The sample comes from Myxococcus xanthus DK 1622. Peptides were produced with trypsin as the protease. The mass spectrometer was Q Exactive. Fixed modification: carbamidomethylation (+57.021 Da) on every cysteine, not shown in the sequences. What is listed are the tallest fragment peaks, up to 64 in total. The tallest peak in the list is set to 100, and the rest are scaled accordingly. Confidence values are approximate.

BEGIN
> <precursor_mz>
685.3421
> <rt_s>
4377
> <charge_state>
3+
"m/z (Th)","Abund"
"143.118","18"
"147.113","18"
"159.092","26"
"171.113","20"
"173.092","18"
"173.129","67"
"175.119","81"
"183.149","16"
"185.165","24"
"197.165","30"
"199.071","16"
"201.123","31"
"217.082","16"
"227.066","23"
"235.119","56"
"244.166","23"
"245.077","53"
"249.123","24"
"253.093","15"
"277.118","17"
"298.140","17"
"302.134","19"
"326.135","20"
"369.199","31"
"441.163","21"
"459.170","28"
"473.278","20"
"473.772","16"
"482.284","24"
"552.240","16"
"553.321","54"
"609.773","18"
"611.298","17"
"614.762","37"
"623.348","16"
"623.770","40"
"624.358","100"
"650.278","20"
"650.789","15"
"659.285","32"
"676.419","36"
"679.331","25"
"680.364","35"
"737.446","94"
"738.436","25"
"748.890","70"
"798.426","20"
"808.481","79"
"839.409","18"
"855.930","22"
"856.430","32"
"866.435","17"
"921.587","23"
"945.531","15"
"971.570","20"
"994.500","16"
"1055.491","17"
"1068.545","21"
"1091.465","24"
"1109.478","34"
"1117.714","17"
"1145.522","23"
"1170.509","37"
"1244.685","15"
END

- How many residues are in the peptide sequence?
  19 amino acid residues.

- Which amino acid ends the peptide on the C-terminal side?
  Arginine, written R.

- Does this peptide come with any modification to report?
  None to report.

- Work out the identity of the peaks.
  y1 +R: 175.119
y3 +GH: 369.199
y4 +L: 482.284
y5 +A: 553.321
y6 +A: 624.358
y7 +L: 737.446
y8 +A: 808.481
y9 +H: 945.531
y9²⁺: 473.278
y12 +GLE: 1244.685
y13²⁺ +D: 680.364
y14²⁺ +H: 748.890
y15²⁺ +V: 798.426
y16²⁺ +D: 855.930
b2 +ED: 245.077
b4 +VD: 459.170
b10: 1109.478
b11²⁺ +H: 623.770
b12²⁺ +A: 659.285
b2-H2O: 227.066
b3-H2O: 326.135
b4-H2O: 441.163
b10-H2O: 1091.465
b11-H2O²⁺: 614.762
b12-H2O²⁺: 650.278
a2: 217.082
prec-H2O³⁺: 679.331
int(GL-CO): 143.118
int(GL): 171.113
int(HD): 253.093
y16²⁺ M+1: 856.430

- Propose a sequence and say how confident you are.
  EDVDVHDGLEHALAALGHR - 0.99